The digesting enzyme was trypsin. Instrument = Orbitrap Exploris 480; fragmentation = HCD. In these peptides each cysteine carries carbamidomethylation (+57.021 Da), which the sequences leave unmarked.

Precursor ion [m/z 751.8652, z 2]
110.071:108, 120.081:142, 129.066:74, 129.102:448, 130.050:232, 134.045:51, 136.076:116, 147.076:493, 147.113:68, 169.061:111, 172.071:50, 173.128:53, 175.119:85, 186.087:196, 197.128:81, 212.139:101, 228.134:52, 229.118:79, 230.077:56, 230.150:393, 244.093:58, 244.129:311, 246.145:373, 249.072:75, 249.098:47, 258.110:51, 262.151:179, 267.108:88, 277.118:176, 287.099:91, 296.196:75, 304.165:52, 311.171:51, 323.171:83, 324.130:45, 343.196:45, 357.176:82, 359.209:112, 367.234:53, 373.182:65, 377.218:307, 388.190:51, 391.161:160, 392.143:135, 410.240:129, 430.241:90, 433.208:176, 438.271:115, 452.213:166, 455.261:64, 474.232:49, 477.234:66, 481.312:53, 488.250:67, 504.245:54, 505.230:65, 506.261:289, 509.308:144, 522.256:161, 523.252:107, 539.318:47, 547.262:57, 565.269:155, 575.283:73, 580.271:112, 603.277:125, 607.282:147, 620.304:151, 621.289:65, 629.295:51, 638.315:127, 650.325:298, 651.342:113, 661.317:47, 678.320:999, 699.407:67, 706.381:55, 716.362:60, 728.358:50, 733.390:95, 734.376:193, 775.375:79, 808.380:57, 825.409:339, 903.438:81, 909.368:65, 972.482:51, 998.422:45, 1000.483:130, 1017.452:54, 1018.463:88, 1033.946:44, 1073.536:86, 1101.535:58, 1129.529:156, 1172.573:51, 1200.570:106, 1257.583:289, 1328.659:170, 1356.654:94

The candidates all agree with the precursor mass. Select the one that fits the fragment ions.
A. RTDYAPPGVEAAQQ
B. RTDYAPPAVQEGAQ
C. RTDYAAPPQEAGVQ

Option C: RTDYAAPPQEAGVQ.

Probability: 99%
Peak labels: 147.076 (y1 +Q), 246.145 (y2 +V), 728.358 (y7), 825.409 (y8 +P), 373.182 (b3 +RTD), 607.282 (b5 +YA), 678.320 (b6 +A), 775.375 (b7 +P), 388.190 (b7²⁺), 1000.483 (b9 +PQ), 1129.529 (b10 +E), 565.269 (b10²⁺), 1200.570 (b11 +A), 1257.583 (b12 +G), 629.295 (b12²⁺), 1356.654 (b13 +V), 129.066 (y1-H2O), 130.050 (y1-NH3), 228.134 (y2-H2O), 229.118 (y2-NH3), 357.176 (y4-NH3), 808.380 (y8-NH3), 650.325 (a6), 1101.535 (a10), 1172.573 (a11), 1328.659 (a13), 258.110 (int EAG), 323.171 (int PPQ), 452.213 (int PPQE), 523.252 (int PPQEA), 580.271 (int PPQEAG), 136.076 (Y immonium)